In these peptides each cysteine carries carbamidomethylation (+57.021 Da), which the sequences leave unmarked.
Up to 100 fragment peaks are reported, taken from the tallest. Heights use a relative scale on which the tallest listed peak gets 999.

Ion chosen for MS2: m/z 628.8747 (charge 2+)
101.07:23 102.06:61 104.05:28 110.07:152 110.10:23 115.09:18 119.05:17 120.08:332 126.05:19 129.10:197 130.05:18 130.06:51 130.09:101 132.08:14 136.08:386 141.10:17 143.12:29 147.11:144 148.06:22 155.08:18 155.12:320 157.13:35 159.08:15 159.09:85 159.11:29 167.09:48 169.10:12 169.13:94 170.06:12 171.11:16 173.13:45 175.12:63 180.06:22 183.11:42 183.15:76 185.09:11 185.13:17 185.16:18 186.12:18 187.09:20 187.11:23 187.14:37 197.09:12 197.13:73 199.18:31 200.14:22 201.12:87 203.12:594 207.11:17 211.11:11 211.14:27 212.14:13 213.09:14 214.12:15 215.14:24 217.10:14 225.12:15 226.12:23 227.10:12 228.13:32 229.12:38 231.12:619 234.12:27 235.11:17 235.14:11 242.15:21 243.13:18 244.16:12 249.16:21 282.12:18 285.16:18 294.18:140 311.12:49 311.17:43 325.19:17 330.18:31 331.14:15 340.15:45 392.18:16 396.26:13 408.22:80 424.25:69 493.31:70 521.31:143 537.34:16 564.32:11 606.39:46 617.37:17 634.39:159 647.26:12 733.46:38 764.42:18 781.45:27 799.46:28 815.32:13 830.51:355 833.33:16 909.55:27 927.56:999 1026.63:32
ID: VMVPPVNLLFK
Reliability: 98%
Modified residues: none
Molecular formula: C61H101N13O13S
Mass error: -1.1 ppm
Bond coverage: 7 of 10
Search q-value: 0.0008
Order not fixed by the main ion series: V1-M2, N7-L9
Explained peaks: 927.56 is y8 | 231.12 is b2 | 203.12 is a2 | 830.51 is y7 | 120.08 is F immonium | 129.10 is y1-H2O | 634.39 is y5 | 147.11 is y1 | 521.31 is int(PPVNL) | 294.18 is y2 | 130.09 is y1-NH3 | 169.13 is int(VP-CO) | 408.22 is int(PPVN) | 197.13 is int(VP) | 424.25 is int(PVNL) | 311.17 is int(PVN) | 733.46 is y6 | 1026.63 is y9 | 228.13 is int(NL) | 330.18 is b3 | 104.05 is M immonium | 200.14 is int(NL-CO) | 186.12 is int(VN-CO) | 617.37 is y5-NH3 | 537.34 is int(PVNLL) | 214.12 is int(VN)

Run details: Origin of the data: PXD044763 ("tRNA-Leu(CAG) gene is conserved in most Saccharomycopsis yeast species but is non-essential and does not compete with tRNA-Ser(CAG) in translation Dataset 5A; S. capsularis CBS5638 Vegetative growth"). The sample under study is from Saccharomycopsis capsularis. Sample conditions: strain: CBS5638; material: cells; time: 3 days (vegetative growth); medium: YPD agar. Proteolytic enzyme: trypsin. Source instrument: Q Exactive. Peaks come from MaxQuant's processed lists, in which most multiply charged fragments are given as 1+.